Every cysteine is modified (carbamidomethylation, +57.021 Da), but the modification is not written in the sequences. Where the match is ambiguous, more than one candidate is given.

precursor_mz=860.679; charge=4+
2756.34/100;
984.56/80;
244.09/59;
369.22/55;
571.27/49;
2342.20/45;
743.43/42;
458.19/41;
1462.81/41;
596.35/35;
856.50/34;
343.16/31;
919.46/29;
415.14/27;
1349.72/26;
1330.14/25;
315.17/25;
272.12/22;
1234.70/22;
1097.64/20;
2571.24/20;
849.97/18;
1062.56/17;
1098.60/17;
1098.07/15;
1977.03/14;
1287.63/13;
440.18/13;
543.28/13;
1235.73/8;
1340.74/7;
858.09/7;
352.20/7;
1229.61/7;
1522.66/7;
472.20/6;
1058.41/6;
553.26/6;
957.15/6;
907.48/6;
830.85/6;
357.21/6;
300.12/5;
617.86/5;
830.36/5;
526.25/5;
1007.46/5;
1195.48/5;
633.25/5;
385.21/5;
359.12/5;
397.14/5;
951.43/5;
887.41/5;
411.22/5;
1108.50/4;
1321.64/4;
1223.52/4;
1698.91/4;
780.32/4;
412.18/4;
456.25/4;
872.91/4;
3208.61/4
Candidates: {"DAGVDIIPSN[Deamidated]DFAFYDHVLDHIQLFGAVPPR": "75%"}
Measured neutral mass: 3438.687 Da
Ion assignments: [(369.22, "y3+"), (596.35, "y6+"), (743.43, "y7+"), (856.50, "y8+"), (984.56, "y9+"), (1097.64, "y10+"), (1234.70, "y11+"), (617.86, "y11++"), (1349.72, "y12+"), (1462.81, "y13+"), (1698.91, "y15+"), (849.97, "y15++"), (907.48, "y16++"), (1977.03, "y17+"), (1062.56, "y18++"), (1098.07, "y19++"), (2342.20, "y20+"), (858.09, "y22+++"), (1330.14, "y23++"), (2756.34, "y24+"), (919.46, "y24+++"), (957.15, "y25+++"), (244.09, "b3+"), (343.16, "b4+"), (458.19, "b5+"), (571.27, "b6+"), (352.20, "y3-NH3+"), (1321.64, "y23-NH3++"), (440.18, "b5-H2O+"), (553.26, "b6-H2O+"), (315.17, "a4+"), (543.28, "a6+"), (272.12, "int(GVD)"), (300.12, "int(PSN[Deamidated])"), (385.21, "int(GVDI)"), (415.14, "int(PSN[Deamidated]D)"), (633.25, "int(PSN[Deamidated]DFA)")]

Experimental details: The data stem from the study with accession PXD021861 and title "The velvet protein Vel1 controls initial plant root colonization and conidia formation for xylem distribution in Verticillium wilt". In terms of species, the sample is from Verticillium dahliae JR2. Sample conditions: strain: JR2; material: mycelium; medium: potato dextrose medium; time: 72 h growth; extract: GFP-Trap affinity pull-down. Proteins were subjected to digestion with trypsin. Analysis was carried out on Q Exactive HF. These are deconvoluted peaks, so an ion of higher charge, the precursor included, can appear at its 1+ m/z.